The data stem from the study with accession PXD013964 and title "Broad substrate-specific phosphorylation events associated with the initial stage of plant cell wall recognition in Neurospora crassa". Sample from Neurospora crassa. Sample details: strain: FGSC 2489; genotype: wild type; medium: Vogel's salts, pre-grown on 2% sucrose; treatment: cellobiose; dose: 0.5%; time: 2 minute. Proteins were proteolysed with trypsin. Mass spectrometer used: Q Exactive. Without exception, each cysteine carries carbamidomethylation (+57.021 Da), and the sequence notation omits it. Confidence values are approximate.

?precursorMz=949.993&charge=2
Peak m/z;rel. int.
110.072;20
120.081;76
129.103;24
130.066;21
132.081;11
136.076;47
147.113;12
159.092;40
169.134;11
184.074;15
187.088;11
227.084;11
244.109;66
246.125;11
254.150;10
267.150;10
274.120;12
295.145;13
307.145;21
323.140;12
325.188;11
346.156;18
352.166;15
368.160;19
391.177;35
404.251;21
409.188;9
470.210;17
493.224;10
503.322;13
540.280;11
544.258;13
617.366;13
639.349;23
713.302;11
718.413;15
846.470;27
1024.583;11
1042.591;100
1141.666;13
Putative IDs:
#1 WGFFGYVPVGATNVGSIK [0.99]
Modifications: none
Molecular formula: C92H131N21O23
Theoretical neutral mass: 1897.9727 Da
Cleavages seen: 10 of 17
Source protein: Phosphatidylserine decarboxylase proenzyme 1, mitochondrial (PSD1, Q1K800)
Taxon: Neurospora crassa
Observed mass: 1897.971 Da
Matched peaks:
1042.591 → y11
120.081 → Imm-F
244.109 → b2
136.076 → Imm-Y
159.092 → Imm-W
391.177 → b3
846.470 → y9
129.103 → y1-H2O
404.251 → y4
368.160 → internal FGY
718.413 → y7
352.166 → internal GFF
503.322 → y5
617.366 → y6
1141.666 → y12
295.145 → internal FF
147.113 → y1
1024.583 → y11-H2O
325.188 → internal PVGA
540.280 → internal PVGATN
267.150 → internal FF-CO
254.150 → internal PVG
409.188 → internal GFFG